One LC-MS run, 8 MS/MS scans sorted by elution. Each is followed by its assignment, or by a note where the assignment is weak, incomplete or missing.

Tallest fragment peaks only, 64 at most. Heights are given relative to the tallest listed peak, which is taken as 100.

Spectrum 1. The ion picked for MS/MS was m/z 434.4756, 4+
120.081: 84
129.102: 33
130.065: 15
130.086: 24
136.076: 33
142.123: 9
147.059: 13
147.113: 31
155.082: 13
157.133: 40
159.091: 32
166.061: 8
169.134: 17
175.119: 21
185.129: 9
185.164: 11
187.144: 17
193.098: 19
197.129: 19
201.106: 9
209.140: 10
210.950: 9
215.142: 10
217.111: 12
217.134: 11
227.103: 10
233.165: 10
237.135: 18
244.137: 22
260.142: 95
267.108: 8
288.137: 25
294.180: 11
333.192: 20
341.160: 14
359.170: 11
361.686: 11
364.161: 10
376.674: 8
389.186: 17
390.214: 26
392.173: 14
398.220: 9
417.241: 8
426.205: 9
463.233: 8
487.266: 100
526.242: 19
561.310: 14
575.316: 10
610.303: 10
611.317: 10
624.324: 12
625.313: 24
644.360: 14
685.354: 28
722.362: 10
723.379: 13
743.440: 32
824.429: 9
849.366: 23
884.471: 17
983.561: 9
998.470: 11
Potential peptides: {"[Carbamyl]-MLTPEHVFIHPGWK": 0.85}
Modifications: carbamylation on the N-terminus | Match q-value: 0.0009 | Source protein: Complement C1s subcomponent (C1S, P09871)
Peak labels: 487.266: y4; 260.142: a2; 120.081: immonium F; 129.102: y1-H2O; 159.091: immonium W; 147.113: y1; 390.214: y3; 288.137: b2; 130.086: y1-NH3; 244.137: y4 2+; 333.192: y2; 237.135: internal-HV; 884.471: y7; 389.186: b3; 341.160: internal-PGW; 147.059: a1; 723.379: internal-PEHVFI; 155.082: internal-PG; 624.324: y5; 998.470: b8; 364.161: internal-PEH; 209.140: internal-HV-CO; 227.103: internal-PE; 426.205: b7 2+; 398.220: internal-FIH; 267.108: internal-EH; 376.674: b6 2+

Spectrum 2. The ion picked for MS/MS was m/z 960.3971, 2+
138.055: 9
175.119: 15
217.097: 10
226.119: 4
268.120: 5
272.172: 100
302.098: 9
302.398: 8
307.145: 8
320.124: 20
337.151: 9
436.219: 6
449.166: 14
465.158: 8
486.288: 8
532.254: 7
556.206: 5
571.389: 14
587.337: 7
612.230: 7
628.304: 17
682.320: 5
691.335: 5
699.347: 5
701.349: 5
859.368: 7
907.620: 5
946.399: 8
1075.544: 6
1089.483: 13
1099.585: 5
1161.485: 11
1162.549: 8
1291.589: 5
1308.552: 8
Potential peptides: {"[Carbamidomethyl]-FDEYFSQSC[Carbamidomethyl]APGSDPR": 0.55, "FD[Carbamidomethyl]EYFSQSC[Carbamidomethyl]APGSDPR": 0.20}
Positional isomers that this scan does not fully resolve.
Peak labels for the leading candidate: 272.172: y2; 320.124: b2; 628.304: y6; 175.119: y1; 449.166: b3; 1161.485: y11; 1308.552: y12; 946.399: y9; 859.368: y8; 612.230: b4; 699.347: y7; 682.320: y7-NH3; 226.119: internal-APG

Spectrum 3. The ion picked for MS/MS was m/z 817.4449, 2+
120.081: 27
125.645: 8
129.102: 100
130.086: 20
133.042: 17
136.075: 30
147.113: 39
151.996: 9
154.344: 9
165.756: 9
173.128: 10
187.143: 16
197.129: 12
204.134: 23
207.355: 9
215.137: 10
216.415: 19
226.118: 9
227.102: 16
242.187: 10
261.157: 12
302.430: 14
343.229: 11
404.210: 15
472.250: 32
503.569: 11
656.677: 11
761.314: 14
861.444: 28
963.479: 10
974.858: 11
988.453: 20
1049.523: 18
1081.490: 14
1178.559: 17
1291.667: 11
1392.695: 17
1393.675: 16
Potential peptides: {"KLTIESTPFNVAEGK": 0.99}
Modifications: none | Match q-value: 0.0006 | Peptide ends: one end was not made by the enzyme
Peak labels: 129.102: y1-H2O; 147.113: y1; 861.444: y8; 120.081: immonium F; 204.134: y2; 130.086: y1-NH3; 1049.523: y10; 1178.559: y11; 1392.695: y13; 404.210: y4; 343.229: b3; 1291.667: y12; 242.187: b2

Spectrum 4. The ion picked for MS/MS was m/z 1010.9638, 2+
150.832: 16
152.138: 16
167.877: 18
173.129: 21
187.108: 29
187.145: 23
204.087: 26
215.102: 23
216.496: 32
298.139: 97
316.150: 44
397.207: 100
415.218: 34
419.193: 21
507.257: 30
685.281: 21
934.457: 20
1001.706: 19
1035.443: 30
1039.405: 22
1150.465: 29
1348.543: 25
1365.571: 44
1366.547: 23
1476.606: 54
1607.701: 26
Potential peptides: {"DVTVLQNTDGNNNEAW[Dioxidation]AK": 0.40}
Peak labels: 397.207: b4-H2O; 298.139: b3-H2O; 1476.606: y13-NH3; 1365.571: y12; 316.150: b3; 415.218: b4; 507.257: y4; 1035.443: y9; 1150.465: y10; 187.108: a2; 1348.543: y12-NH3; 215.102: b2; 419.193: y3-NH3

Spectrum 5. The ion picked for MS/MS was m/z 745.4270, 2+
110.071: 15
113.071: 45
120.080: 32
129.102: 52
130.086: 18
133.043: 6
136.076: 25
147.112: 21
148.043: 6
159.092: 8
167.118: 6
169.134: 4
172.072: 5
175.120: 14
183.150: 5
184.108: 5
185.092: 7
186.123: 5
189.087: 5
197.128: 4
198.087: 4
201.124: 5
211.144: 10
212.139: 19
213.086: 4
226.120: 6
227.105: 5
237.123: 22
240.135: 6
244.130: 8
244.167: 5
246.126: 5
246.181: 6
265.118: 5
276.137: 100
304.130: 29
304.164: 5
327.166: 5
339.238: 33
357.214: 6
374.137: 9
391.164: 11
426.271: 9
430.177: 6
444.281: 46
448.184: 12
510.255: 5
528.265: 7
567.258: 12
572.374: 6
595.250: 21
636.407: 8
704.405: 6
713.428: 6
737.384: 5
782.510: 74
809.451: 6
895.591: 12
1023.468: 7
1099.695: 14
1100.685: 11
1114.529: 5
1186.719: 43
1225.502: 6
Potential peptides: {"[Carbamidomethyl]-M[Oxidation]VSGFIPLKPTVK": 0.70}
Peak labels: 276.137: a2; 782.510: y7; 129.102: y1-H2O; 444.281: y4; 1186.719: y11; 339.238: internal-PLK; 120.080: immonium F; 304.130: b2; 595.250: b5; 147.112: y1; 130.086: y1-NH3; 1099.695: y10; 448.184: b4; 567.258: a5; 895.591: y8; 391.164: b3; 211.144: internal-IP; 426.271: y4-H2O; 636.407: internal-PLKPTV; 244.130: internal-VSG; 572.374: y5; 246.181: y2; 430.177: b4-H2O; 713.428: parent-CH4SO 2+; 226.120: internal-VSG-H2O; 240.135: b2-CH4SO; 327.166: b3-CH4SO; 201.124: internal-TV; 183.150: internal-IP-CO

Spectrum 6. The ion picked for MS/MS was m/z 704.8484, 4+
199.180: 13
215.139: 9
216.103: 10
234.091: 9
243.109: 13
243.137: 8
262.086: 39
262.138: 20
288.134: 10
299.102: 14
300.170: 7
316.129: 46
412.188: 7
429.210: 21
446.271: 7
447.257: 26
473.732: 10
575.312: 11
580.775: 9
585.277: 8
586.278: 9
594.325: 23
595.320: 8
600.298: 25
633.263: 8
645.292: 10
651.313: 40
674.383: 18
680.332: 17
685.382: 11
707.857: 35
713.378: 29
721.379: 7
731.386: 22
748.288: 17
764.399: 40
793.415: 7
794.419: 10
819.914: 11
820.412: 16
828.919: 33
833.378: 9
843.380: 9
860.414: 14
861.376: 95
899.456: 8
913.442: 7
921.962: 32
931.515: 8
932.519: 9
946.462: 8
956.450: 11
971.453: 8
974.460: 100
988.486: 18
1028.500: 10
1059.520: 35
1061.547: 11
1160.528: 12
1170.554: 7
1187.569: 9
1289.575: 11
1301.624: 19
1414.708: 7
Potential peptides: {"[Carbamyl]-SMGGKEDLIWELLNQAQEHFGKDK": 0.55}
Peak labels: 974.460: b9; 861.376: b8; 316.129: internal-WE; 651.313: y11 2+; 764.399: y13 2+; 262.086: b2; 1059.520: y9; 707.857: y12 2+; 828.919: y14 2+; 921.962: y15 2+; 713.378: y6-H2O; 447.257: y4; 594.325: y5; 731.386: y6; 429.210: internal-IWE; 262.138: y2; 1301.624: y11; 988.486: y8; 748.288: b7; 820.412: y14-NH3 2+; 860.414: y7; 243.109: internal-NQ; 1160.528: b10; 819.914: y14-H2O 2+; 1289.575: b11; 956.450: b9-H2O; 645.292: b11 2+; 288.134: internal-WE-CO; 234.091: a2; 843.380: b8-H2O; 833.378: a8; 580.775: b10 2+; 1187.569: y10; 946.462: a9; 633.263: b6; 971.453: y8-NH3; 913.442: y15-NH3 2+; 1414.708: y12; 1170.554: y10-NH3; 300.170: internal-IW

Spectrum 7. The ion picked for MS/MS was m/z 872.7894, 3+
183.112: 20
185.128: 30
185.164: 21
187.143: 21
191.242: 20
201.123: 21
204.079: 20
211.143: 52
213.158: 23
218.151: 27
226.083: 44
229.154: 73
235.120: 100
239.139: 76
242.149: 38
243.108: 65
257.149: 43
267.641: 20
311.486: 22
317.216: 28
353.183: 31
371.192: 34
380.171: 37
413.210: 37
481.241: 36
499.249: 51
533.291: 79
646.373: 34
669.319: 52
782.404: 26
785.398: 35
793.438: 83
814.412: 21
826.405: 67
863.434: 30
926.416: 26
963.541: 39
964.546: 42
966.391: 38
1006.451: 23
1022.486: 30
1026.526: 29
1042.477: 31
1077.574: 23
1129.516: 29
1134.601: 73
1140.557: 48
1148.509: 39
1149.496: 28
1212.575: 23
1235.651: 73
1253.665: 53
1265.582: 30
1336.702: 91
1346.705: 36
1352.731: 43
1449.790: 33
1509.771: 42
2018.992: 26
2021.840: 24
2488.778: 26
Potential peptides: {"[Acetyl]-TLNQPDSQLQLTTGNGLFLSEGLK": 0.85}
Modifications: acetylation on the N-terminus | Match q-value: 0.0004 | Source protein: Alpha-1-antitrypsin (SERPINA1, P01009)
Peak labels: 1336.702: y13; 793.438: y7; 533.291: y5; 239.139: b2-H2O; 1235.651: y12; 229.154: a2; 1134.601: y11; 669.319: internal-PDSQLQ; 499.249: b4; 257.149: b2; 964.546: y9 iso1; 963.541: y9; 481.241: b4-H2O; 646.373: y6; 371.192: b3; 1449.790: y14; 353.183: b3-H2O; 1022.486: b9-NH3; 317.216: y3; 926.416: b8; 1077.574: y10

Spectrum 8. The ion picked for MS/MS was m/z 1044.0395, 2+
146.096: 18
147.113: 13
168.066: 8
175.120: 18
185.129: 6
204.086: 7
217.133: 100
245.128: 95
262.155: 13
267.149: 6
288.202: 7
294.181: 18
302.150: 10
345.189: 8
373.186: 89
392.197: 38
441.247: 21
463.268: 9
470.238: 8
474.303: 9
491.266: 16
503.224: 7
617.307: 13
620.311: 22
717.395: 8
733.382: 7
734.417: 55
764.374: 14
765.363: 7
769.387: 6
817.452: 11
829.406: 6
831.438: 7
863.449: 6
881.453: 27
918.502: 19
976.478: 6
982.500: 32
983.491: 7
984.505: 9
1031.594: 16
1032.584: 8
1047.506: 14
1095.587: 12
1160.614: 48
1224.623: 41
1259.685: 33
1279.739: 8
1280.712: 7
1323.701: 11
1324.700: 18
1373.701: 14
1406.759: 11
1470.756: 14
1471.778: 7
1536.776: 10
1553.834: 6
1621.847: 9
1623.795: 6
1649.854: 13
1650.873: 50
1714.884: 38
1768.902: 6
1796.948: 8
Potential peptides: {"[Delta:H(2)C(2)]-AFQPFFVELTM[Oxidation]PYSVIR": 0.90}
Modifications: an acetaldehyde adduct on the N-terminus and oxidation on M11 | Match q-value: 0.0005
Peak labels: 217.133: a2; 245.128: b2; 373.186: b3; 734.417: y6; 1224.623: y10; 392.197: internal-PFF; 1714.884: y14; 982.500: y8; 881.453: y7; 620.311: internal-PFFVE; 918.502: y8-CH4SO; 1324.700: y11 iso1; 175.120: y1; 491.266: internal-PFFV; 764.374: b6; 1470.756: y12; 617.307: b5; 1095.587: y9; 1323.701: y11; 817.452: y7-CH4SO; 1406.759: y12-CH4SO; 474.303: y4; 345.189: a3; 717.395: y6-NH3; 470.238: b4; 288.202: y2; 863.449: b7; 1553.834: y13-CH4SO

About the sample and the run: Sample: Homo sapiens. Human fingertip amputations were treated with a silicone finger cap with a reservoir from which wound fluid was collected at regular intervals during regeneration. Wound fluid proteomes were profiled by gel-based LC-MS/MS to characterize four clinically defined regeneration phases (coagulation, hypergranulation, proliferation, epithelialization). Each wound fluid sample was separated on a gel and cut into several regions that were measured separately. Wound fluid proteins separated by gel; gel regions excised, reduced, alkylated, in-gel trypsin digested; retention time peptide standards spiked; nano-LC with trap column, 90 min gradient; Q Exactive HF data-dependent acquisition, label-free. Conditions of this sample: material: wound fluid; clinical group: fingertip amputation wound; treatment: silicone finger cap. Digestion was done with trypsin. The experiment used Q Exactive HF as its mass spectrometer.